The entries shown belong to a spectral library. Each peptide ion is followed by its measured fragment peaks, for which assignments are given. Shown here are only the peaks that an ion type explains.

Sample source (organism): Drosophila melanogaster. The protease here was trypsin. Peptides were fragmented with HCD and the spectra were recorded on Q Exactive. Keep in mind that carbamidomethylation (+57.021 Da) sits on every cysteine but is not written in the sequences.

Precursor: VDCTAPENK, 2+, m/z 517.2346
	129.103 (39) y1-H2O
	130.087 (12) y1-NH3
	133.043 (37) C(cam) immonium
	147.113 (23) y1
	169.097 (25) int(AP)
	187.108 (27) a2
	199.107 (10) int(PE-CO)
	215.103 (22) b2
	227.102 (25) int(PE)
	234.091 (7) int(CT-CO)
	243.145 (8) y2-H2O
	244.075 (8) int(CT-H2O)
	244.130 (19) y4^2
	261.156 (58) y2
	262.084 (7) int(CT)
	276.064 (10) int(DC)
	333.122 (6) int(CTA)
	341.145 (30) int(PEN)
	372.187 (9) y3-H2O
	469.239 (7) y4-H2O
	470.228 (16) y4-NH3
	487.251 (100) y4
	558.287 (26) y5
	659.336 (12) y6
Confidence: 99%

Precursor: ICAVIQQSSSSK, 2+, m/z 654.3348
	129.102 (23) y1-H2O
	133.043 (21) C(cam) immonium
	147.112 (20) y1
	234.146 (19) y2
	246.126 (24) a2
	274.122 (67) b2
	321.177 (19) y3
	331.144 (45) int(CAV)
	345.159 (63) b3
	408.208 (19) y4
	495.241 (45) y5
	606.276 (25) y6-NH3
	623.297 (32) y6
	733.343 (16) y7-H2O
	734.335 (40) y7-NH3
	751.369 (100) y7
	864.446 (47) y8
	963.510 (23) y9
	1034.559 (26) y10
Confidence: 99%

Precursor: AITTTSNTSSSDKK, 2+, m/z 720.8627
	129.102 (26) y1-H2O
	130.087 (20) y1-NH3
	147.112 (17) y1
	157.134 (100) a2
	185.129 (43) b2
	268.166 (9) b3-H2O
	275.208 (25) y2
	564.300 (15) y5
	651.329 (16) y6
	752.374 (10) y7
	866.413 (15) y8
	953.448 (25) y9
	1054.490 (14) y10
	1256.594 (16) y12
Confidence: 99%

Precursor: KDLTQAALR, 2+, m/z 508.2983
	101.108 (14) a1
	158.092 (15) y1-NH3
	175.119 (65) y1
	226.119 (27) b2-H2O
	227.102 (20) b2-NH3
	230.114 (11) int(TQ)
	244.130 (17) b2
	271.176 (12) y2-NH3
	339.202 (12) b3-H2O
	342.213 (8) y3-NH3
	359.241 (14) y3
	372.187 (8) int(TQAA)
	413.250 (8) y4-NH3
	430.279 (27) y4
	541.310 (14) y5-NH3
	558.336 (36) y5
	659.385 (71) y6
	772.470 (64) y7
	887.497 (100) y8
Confidence: 99%

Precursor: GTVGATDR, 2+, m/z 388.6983
	101.071 (4) int(GA-CO)
	112.088 (6) R-NH3 immonium
	129.067 (9) int(GA)
	129.103 (24) int(VG-CO)
	131.082 (19) a2
	141.066 (18) b2-H2O
	157.097 (7) int(VG)
	158.092 (12) y1-NH3
	159.076 (17) b2
	175.119 (84) y1
	217.082 (5) int(TD)
	230.114 (6) int(GAT)
	240.135 (8) b3-H2O
	258.145 (6) b3
	273.119 (11) y2-NH3
	374.169 (8) y3-NH3
	391.193 (10) y3
	462.232 (15) y4
	501.239 (5) y5-H2O
	502.228 (9) y5-NH3
	519.253 (100) y5
	618.322 (22) y6
Confidence: 99%